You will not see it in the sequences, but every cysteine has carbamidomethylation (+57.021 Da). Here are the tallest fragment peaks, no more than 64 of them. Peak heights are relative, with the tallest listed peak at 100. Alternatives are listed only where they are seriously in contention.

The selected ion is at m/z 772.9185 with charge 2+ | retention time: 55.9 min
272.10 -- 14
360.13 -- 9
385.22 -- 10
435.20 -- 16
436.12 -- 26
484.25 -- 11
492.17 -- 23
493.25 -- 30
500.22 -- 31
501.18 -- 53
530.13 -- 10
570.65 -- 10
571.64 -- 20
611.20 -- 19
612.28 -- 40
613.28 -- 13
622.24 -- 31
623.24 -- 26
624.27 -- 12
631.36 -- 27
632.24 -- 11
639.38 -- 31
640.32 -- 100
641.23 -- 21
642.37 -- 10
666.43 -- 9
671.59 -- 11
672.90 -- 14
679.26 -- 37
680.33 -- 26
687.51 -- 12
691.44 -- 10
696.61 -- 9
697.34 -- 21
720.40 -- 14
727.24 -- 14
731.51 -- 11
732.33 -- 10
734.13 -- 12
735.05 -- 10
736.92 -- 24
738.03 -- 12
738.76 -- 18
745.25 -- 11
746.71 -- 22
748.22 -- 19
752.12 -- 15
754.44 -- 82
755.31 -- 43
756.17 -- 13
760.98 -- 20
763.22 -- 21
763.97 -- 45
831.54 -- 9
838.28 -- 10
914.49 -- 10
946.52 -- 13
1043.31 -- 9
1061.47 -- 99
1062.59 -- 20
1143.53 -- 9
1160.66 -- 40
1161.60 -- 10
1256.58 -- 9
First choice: VTALVN[Deamidated]DTVGTLAGGR
Match probability: 98%
Competing matches: none
PTMs: deamidation on N6
Calculated monoisotopic mass: 1543.8206 Da
Error: +1.2 ppm
Matched intensity: 27%
Cleavages seen: 9 of 15
Precursor neutral mass: 1543.822 Da
Order not fixed by the main ion series: V1-T2, T8-V9, G10-L12, G14-R16
Assigned peaks: b3 (272.10); y4 (360.13); b4 (385.22); b5 (484.25); y7 (631.36); y7 M+1 (632.24); y14²⁺ (672.90); b7-NH3 (697.34); prec-H2O²⁺ (763.97); y9 (831.54); b9 (914.49); y10 (946.52); y11 (1061.47); y11 M+1 (1062.59); y12-NH3 (1143.53); y12 (1160.66); y12 M+1 (1161.60); b13 (1256.58)

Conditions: Protein digestion was performed with trypsin. Fragmentation mode: CID. Fragment m/z values are accurate only to about 0.5.